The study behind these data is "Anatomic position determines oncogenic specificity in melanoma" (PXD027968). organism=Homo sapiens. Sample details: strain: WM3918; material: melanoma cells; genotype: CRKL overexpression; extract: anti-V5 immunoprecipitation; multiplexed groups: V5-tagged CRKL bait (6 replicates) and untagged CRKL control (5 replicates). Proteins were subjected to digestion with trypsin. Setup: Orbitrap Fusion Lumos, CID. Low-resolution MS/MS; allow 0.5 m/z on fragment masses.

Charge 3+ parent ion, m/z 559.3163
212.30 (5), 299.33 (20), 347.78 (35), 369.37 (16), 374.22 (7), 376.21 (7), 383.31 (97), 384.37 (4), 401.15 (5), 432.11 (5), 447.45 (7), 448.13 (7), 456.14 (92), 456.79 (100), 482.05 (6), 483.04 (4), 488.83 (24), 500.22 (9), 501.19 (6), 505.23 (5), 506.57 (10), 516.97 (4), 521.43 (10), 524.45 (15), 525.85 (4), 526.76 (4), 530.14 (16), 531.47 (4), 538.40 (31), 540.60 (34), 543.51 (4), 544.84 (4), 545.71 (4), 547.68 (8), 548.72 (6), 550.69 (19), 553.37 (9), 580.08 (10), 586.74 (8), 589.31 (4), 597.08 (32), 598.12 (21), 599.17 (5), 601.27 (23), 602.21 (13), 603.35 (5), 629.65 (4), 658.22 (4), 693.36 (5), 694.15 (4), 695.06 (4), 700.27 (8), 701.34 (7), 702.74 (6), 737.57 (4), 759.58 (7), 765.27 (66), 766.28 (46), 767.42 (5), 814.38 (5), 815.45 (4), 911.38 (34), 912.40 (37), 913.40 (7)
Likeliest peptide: (+229.16)-DHDPAPNVTVLLR 99%
Mods: a TMT 6/10/11-plex tag on the N-terminus; Formula: C71[13C]4H123N20[15N]O22; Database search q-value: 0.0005; Termini: one end was not made by the enzyme
Peaks accounted for: 299.33 is b3 2+ | 347.78 is b4 2+ | 383.31 is b5 2+ | 401.15 is y3 | 456.79 is y8 2+ | 482.05 is b2 | 488.83 is b7 2+ | 500.22 is y4 | 538.40 is b8 2+ | 540.60 is y10 2+ | 553.37 is precursor-H2O 3+ | 597.08 is b3 | 601.27 is y5 | 700.27 is y6 | 765.27 is b5 | 814.38 is y7 | 911.38 is y8